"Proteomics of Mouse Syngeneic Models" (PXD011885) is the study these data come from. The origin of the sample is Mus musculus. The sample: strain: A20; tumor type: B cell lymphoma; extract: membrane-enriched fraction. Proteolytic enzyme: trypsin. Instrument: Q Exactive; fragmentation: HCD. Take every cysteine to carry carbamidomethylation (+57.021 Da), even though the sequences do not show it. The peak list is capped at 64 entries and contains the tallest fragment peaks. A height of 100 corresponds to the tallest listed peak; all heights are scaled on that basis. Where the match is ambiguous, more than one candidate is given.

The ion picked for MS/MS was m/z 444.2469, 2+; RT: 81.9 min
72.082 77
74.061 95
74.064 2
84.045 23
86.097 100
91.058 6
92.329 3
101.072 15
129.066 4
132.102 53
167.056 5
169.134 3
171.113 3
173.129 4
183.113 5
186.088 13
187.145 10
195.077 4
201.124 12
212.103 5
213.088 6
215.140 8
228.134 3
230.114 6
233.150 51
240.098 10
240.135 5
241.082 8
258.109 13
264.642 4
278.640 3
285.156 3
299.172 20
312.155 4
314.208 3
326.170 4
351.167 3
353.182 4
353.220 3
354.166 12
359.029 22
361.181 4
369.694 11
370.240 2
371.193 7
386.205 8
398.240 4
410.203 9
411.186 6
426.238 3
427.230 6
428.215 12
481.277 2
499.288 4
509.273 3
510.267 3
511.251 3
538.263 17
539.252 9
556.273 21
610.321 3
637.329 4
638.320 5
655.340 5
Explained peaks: 132.10 (y1 +L), 233.15 (y2 +T), 258.11 (b2 +QE), 371.19 (b3 +L), 428.22 (b4 +G), 556.27 (b5 +Q), 655.34 (b6 +V), 215.14 (y2-18), 314.21 (y3-18), 499.29 (y5-18), 240.10 (b2-18), 241.08 (b2-17), 353.18 (b3-18), 354.17 (b3-17), 410.20 (b4-18), 411.19 (b4-17), 538.26 (b5-18), 539.25 (b5-17), 637.33 (b6-18), 638.32 (b6-17), 101.07 (a1), 230.11 (a2), 171.11 (LG internal), 173.13 (VT-28 internal), 183.11 (VT-18 internal), 186.09 (GQ internal), 201.12 (VT internal), 228.13 (QV internal), 285.16 (GQV internal), 299.17 (LGQ internal), 386.21 (GQVT internal), 398.24 (LGQV internal), 72.08 (Imm-V), 74.06 (Imm-T), 84.05 (Imm-E-18), 86.10 (Imm-L/I)
Top candidate: QELGQVTL (confidence 99%)
Formula: C38H66N10O14
Matched intensity: 83%
Bonds covered: 6 of 7
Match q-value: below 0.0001
Source protein: H-2 class II histocompatibility antigen gamma chain (Cd74, P04441)
Location: 272-279
Taxon: Mus musculus
Order not fixed by the main ion series: Q1-E2